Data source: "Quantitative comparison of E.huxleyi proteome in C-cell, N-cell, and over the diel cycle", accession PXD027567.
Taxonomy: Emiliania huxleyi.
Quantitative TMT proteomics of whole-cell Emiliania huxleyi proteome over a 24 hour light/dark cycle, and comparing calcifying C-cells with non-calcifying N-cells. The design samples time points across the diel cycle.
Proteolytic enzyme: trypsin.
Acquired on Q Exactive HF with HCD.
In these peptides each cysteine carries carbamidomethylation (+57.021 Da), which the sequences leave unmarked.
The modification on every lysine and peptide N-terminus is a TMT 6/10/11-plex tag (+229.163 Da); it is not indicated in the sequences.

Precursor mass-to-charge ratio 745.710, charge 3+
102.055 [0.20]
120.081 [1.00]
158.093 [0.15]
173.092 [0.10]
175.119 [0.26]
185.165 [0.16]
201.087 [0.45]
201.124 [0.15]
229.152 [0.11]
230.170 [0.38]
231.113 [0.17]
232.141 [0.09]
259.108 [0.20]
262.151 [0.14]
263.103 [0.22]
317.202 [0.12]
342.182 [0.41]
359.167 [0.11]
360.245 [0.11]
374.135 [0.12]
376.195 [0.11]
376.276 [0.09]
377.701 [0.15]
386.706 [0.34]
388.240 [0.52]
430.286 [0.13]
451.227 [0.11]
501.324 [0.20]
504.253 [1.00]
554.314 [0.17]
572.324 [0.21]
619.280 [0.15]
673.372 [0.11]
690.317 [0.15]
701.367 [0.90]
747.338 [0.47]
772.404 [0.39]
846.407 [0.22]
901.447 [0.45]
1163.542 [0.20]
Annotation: 175.119 -> y1 +R; 262.151 -> y2 +S; 376.195 -> y3 +N; 504.253 -> y5 +GA; 619.280 -> y6 +D; 690.317 -> y7 +A; 747.338 -> y8 +G; 846.407 -> y9 +V; 388.240 -> b2 +GT; 572.324 -> b4 +PS; 701.367 -> b5 +E; 772.404 -> b6 +A; 901.447 -> b7 +E; 1163.542 -> b9 +FD; 158.093 -> y1-NH3; 359.167 -> y3-NH3; 554.314 -> b4-H2O; 360.245 -> a2; 673.372 -> a5; 173.092 -> internal EA-CO; 201.087 -> internal EA; 263.103 -> internal FD; 102.055 -> imm E; 120.081 -> imm F; 230.170 -> whole tag
Peptide: GTPSEAEFDIIVGADGANSR (high)
Modified residues: only the fixed ones; Share of listed intensity explained: 76%; Bond coverage: 14 of 19; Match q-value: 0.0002; Precursor neutral mass: 2234.108 Da; Stretches of unproven order: G1-T2, P3-S4, F8-D9, G16-A17